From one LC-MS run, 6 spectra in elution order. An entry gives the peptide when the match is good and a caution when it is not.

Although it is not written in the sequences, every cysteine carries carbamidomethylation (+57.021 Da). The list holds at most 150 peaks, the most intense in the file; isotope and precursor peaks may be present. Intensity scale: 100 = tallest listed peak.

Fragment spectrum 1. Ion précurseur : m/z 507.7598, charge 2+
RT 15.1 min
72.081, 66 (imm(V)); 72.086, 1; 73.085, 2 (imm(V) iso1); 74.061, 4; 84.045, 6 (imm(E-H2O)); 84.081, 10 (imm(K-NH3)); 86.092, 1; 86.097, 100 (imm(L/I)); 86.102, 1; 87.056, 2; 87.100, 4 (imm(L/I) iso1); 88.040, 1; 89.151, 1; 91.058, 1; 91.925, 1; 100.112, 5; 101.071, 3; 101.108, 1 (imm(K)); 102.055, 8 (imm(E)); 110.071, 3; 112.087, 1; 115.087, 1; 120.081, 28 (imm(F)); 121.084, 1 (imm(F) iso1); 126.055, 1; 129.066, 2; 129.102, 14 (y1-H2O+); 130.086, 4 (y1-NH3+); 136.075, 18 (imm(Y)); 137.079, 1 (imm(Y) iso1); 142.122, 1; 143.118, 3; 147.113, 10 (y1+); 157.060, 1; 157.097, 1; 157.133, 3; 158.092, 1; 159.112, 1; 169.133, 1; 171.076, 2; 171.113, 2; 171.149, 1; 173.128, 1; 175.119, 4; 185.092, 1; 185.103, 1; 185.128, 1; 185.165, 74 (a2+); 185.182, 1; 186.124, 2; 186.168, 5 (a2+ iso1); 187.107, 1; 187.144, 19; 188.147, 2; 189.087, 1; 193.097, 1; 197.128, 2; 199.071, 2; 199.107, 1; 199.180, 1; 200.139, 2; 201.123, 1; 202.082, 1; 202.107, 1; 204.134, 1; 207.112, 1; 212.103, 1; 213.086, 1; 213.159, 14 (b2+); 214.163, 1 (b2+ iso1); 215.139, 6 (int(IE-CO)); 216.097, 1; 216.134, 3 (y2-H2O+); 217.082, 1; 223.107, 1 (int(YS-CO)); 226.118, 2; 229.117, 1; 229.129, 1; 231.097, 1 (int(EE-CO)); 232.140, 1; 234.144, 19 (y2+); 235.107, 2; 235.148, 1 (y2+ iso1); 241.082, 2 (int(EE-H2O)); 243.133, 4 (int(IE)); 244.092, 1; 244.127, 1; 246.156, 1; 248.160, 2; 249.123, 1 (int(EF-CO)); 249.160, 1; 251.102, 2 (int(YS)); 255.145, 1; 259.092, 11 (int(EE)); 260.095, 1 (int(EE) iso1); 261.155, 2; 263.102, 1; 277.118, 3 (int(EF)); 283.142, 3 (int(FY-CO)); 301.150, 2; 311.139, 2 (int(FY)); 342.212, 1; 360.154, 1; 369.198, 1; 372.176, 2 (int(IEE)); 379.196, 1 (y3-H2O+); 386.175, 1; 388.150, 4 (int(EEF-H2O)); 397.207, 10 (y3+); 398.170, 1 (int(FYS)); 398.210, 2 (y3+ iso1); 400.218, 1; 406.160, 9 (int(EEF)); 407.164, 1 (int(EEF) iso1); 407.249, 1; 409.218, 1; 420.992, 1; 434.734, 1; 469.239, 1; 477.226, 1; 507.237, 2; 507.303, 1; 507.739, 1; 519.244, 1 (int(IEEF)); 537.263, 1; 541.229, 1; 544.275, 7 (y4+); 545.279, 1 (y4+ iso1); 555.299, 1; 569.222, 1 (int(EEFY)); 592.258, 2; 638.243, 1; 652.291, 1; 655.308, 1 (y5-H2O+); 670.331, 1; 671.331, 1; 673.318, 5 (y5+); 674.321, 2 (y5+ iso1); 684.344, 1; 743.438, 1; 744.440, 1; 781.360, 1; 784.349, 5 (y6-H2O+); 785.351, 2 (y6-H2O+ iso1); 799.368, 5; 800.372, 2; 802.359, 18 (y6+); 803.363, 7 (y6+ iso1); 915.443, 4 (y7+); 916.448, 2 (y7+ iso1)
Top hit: VIEEFYSK, probability 99%
Modified residues: none; Cleavages seen: 7 of 7; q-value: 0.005; Protein: Ribosomal protein uS12 methylthiotransferase RimO (rimO, A3DDZ7); Organism: Acetivibrio thermocellus

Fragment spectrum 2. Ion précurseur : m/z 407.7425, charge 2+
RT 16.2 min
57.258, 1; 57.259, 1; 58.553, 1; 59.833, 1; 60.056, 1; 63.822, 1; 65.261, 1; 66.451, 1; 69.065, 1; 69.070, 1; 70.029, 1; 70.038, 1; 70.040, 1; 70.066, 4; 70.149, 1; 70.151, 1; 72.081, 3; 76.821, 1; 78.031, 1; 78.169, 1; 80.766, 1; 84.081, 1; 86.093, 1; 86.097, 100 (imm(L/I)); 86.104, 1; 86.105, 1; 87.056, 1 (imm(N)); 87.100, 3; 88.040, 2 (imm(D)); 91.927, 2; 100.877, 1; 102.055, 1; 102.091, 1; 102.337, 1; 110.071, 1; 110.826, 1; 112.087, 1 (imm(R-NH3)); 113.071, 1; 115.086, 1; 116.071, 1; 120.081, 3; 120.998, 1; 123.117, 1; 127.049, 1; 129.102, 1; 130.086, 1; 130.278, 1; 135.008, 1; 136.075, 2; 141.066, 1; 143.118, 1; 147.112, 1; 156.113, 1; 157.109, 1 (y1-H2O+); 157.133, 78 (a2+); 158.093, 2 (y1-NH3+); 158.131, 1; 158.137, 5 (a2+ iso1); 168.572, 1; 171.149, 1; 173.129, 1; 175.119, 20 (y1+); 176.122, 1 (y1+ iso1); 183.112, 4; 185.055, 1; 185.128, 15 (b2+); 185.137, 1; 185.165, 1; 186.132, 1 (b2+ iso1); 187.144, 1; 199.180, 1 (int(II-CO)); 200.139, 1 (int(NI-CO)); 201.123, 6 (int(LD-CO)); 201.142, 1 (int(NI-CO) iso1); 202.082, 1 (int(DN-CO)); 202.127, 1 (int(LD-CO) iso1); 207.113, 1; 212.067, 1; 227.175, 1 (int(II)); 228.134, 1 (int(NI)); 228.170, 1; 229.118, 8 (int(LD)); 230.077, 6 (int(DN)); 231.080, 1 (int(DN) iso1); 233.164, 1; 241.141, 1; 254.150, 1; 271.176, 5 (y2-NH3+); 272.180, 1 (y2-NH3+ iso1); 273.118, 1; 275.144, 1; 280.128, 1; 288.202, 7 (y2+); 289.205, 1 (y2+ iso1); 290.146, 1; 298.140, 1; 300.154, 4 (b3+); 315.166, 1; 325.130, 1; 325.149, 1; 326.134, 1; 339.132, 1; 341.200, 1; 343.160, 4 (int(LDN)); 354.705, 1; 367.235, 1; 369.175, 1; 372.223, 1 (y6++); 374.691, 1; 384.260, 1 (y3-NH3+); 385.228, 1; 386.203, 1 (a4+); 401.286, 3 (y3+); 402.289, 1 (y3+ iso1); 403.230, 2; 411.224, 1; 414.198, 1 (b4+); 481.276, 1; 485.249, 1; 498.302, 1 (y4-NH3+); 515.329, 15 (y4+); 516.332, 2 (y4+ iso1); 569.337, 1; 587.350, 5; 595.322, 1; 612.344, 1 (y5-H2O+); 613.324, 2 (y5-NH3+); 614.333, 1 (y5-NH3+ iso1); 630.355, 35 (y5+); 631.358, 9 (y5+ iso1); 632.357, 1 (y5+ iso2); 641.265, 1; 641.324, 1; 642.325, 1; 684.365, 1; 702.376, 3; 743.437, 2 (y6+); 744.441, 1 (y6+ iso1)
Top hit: ALDNIIR, probability 99%
Modified residues: none; Cleavages seen: 6 of 6; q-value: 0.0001

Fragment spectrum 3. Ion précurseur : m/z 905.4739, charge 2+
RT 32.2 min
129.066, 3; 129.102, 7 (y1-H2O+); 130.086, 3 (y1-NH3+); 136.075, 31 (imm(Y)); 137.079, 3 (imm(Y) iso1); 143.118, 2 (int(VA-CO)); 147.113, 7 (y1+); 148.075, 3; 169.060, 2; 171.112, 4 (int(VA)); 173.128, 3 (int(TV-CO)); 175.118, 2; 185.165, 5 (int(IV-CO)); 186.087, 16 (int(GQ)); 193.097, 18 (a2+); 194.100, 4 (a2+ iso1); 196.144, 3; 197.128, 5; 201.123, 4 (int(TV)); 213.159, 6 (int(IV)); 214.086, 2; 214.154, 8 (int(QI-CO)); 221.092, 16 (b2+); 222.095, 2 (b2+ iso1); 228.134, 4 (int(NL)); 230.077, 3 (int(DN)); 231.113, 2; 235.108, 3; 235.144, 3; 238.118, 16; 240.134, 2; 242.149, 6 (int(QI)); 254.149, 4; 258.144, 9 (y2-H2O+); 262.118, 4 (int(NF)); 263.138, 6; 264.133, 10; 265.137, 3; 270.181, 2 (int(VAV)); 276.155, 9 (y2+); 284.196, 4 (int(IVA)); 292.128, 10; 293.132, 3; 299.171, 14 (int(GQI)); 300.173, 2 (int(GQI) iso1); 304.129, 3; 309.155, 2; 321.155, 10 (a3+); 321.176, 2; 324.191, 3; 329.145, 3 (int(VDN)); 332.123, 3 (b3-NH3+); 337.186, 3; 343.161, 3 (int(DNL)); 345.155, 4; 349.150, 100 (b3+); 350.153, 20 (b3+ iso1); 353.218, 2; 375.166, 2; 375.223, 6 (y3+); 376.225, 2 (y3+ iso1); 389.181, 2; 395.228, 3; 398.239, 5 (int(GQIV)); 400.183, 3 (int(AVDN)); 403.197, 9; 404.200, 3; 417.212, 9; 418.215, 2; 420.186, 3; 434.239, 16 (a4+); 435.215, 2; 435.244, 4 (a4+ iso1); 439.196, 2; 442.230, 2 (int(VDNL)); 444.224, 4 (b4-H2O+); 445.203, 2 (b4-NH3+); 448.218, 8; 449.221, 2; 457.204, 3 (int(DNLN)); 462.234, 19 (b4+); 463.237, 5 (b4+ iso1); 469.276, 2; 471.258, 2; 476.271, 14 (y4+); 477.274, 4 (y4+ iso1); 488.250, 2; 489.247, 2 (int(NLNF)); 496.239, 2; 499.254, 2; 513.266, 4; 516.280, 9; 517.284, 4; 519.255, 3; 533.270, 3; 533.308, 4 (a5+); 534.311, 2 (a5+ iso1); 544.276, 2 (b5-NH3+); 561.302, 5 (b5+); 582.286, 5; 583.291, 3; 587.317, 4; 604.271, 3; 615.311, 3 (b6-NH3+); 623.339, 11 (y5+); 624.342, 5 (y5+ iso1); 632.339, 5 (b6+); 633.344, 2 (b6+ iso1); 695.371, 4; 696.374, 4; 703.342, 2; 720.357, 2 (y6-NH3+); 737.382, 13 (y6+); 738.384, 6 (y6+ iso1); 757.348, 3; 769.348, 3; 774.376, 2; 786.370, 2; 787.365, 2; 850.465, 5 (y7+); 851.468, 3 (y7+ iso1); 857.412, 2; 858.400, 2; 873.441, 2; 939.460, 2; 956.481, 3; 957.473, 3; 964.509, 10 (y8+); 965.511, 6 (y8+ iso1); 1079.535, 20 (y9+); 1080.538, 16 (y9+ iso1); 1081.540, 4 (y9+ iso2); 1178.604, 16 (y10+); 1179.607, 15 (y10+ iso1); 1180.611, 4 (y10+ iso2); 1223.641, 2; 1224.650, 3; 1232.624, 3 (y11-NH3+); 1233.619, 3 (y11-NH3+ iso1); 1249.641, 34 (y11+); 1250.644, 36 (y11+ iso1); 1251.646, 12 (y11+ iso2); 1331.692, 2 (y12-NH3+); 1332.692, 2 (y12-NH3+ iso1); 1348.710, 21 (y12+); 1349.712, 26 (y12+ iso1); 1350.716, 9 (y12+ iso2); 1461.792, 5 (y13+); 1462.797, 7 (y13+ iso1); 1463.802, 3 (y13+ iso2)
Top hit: YGQIVAVDNLNFTVEK, probability 99%
Modified residues: none; Cleavages seen: 14 of 15; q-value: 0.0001; Protein: ABC transporter related protein (Cthe_2706, A3DIX6); Organism: Acetivibrio thermocellus

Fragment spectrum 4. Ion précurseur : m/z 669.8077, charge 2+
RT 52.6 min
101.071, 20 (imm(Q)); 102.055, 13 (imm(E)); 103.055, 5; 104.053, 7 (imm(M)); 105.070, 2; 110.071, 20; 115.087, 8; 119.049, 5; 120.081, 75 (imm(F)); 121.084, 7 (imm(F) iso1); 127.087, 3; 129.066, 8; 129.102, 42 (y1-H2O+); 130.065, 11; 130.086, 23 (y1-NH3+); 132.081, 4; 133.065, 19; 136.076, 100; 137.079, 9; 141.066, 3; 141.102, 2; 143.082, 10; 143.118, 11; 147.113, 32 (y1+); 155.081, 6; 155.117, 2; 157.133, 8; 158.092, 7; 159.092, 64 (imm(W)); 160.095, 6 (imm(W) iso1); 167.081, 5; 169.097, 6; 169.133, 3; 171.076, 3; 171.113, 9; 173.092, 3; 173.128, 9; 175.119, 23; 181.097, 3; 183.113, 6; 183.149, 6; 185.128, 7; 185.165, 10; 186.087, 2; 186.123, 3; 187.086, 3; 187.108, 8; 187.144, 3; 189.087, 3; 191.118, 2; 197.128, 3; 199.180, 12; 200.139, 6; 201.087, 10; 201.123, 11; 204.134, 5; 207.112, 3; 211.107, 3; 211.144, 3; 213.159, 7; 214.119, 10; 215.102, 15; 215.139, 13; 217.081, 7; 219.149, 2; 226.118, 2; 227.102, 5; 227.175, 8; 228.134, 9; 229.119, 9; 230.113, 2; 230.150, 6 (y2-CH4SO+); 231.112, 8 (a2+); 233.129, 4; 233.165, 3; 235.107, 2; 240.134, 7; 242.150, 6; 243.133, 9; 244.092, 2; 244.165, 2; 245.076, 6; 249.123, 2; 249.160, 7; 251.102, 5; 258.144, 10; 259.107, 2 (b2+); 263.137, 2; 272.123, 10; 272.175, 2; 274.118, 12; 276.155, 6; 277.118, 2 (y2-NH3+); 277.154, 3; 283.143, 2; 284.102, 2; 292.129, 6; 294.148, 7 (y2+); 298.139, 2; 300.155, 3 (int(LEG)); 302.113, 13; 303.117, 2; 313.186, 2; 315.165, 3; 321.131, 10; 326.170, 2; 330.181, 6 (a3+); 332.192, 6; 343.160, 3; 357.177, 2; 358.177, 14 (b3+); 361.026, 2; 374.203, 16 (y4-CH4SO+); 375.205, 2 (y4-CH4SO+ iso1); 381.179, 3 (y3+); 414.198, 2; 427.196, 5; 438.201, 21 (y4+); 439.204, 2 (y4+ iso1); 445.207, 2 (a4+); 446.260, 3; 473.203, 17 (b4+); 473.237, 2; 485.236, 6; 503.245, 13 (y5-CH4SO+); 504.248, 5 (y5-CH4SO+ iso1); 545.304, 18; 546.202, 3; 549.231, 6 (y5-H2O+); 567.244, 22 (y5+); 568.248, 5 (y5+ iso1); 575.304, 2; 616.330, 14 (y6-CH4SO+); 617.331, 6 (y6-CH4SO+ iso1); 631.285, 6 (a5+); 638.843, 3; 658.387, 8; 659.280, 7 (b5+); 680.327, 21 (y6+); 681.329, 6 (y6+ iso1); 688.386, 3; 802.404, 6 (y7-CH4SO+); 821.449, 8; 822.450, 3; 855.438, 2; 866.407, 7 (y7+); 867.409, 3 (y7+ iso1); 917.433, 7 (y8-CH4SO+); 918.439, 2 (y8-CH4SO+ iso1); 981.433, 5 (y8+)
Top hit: (pyro)-QFVDWLEGSM(ox)K, probability 99%
Modified residues: cyclisation to pyroglutamate on the N-terminus and oxidation on M10; Cleavages seen: 9 of 10; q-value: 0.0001; Protein: AAA+ ATPase domain-containing protein (Cthe_0284, A3DC44); Organism: Acetivibrio thermocellus

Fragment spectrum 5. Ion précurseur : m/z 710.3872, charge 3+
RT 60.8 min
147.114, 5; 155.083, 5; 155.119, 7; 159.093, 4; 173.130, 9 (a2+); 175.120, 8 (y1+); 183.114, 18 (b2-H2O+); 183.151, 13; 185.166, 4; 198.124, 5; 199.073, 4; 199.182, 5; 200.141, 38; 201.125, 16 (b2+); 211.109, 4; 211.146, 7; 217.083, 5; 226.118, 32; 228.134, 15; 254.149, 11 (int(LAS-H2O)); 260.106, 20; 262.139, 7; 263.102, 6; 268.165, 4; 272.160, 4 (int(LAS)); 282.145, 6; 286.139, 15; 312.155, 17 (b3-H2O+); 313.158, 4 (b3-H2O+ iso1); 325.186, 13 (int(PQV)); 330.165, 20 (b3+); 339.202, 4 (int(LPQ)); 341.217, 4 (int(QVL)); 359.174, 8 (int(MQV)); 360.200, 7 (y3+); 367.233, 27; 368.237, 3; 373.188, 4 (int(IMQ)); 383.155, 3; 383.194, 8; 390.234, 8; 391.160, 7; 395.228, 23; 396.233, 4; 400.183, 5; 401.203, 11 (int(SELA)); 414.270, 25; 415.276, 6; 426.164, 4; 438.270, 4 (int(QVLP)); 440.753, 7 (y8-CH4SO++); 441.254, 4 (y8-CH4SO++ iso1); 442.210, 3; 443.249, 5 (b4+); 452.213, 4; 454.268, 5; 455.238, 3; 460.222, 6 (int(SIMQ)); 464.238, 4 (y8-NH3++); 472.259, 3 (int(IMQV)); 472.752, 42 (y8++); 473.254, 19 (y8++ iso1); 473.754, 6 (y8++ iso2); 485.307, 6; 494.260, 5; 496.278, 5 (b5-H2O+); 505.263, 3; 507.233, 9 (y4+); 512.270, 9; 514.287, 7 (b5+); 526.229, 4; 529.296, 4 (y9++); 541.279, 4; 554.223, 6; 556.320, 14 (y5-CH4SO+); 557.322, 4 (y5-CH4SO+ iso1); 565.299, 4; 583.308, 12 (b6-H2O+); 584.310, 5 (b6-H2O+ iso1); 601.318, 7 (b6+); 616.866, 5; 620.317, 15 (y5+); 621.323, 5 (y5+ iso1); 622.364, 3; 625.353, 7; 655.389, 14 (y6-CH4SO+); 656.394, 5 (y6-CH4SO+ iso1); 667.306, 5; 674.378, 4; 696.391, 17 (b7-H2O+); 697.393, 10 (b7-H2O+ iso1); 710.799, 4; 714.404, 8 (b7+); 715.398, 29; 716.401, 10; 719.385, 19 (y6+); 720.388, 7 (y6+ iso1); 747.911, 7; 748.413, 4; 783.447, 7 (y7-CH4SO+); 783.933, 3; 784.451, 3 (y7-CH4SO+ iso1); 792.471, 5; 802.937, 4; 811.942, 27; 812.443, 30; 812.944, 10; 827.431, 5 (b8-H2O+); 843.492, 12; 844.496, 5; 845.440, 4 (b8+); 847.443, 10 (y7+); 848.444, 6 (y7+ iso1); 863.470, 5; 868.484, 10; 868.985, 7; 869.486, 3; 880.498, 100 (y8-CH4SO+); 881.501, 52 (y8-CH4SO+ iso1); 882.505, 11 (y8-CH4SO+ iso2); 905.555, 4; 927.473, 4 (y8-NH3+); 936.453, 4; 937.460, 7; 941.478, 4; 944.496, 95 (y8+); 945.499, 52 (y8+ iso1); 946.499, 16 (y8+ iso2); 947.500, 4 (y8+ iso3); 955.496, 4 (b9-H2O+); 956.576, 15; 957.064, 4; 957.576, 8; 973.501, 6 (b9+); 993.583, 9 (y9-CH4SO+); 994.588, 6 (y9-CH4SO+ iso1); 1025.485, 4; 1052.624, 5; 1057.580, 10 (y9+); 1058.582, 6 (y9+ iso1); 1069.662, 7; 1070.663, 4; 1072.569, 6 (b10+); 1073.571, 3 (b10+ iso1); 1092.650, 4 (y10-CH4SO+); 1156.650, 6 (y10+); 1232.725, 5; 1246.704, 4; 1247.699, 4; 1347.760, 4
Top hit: LSELASIMQVLPQVLM(ox)NAR, probability 99%
Modified residues: oxidation on M16; Cleavages seen: 16 of 18; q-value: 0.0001; Protein: Phosphoglucosamine mutase (glmM, A3DEL6); Organism: Acetivibrio thermocellus
Likely also present: NLGDIVPIWFTHNEPGVVSLLGHFLGIHAPGIK, charge 5, m/z 710.39; its peaks: 147.114 y1+, 228.134 b2+, 400.183 b4+, 414.270 y4+, 485.307 y5+, 622.364 y6+, 792.471 y8+, 905.555 y9+, 1052.624 y10+, 1246.704 y12+

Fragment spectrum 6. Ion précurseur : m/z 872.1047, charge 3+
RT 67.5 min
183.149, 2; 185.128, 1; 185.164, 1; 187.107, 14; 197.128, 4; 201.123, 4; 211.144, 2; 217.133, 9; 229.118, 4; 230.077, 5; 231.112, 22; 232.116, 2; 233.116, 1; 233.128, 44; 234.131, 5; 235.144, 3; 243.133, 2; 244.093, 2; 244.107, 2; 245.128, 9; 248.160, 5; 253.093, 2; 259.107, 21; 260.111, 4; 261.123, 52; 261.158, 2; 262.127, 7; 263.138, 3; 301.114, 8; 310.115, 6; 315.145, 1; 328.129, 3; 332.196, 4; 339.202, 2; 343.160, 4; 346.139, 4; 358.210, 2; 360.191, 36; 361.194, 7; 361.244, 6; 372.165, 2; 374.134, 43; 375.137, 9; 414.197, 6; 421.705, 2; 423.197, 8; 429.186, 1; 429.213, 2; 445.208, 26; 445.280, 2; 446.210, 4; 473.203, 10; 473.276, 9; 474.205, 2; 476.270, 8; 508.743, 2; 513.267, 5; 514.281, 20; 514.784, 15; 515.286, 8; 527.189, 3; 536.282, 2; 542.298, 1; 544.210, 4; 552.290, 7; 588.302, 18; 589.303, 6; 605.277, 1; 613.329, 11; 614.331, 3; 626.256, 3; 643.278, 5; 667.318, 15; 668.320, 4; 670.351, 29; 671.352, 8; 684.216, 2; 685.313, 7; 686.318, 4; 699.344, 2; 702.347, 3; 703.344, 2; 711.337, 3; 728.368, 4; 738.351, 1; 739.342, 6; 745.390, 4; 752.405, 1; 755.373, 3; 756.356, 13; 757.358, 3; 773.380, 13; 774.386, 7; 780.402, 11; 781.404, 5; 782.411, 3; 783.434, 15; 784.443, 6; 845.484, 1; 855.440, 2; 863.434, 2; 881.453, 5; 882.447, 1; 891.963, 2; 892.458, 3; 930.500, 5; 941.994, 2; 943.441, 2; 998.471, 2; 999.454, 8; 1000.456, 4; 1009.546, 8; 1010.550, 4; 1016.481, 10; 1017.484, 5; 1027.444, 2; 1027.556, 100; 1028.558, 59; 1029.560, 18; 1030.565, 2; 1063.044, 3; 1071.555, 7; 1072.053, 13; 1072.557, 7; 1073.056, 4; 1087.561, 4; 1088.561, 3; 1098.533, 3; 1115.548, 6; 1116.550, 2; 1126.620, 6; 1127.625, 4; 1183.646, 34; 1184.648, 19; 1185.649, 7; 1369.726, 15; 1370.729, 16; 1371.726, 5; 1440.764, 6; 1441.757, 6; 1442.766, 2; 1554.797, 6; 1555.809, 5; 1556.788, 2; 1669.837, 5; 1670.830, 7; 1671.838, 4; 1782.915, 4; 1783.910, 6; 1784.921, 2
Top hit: unidentified

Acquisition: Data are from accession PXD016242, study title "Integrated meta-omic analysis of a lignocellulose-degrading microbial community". Recorded for this sample: organism: SEM1b microbial consortium (Ruminiclostridium thermocellum, Coprothermobacter proteolyticus, Methanothermobacter thermautotrophicus and others); material: cells from culture; medium: spruce cellulose medium; time: 18 h. Protein digestion was performed with trypsin. MS instrument: Q Exactive | fragmentation: HCD.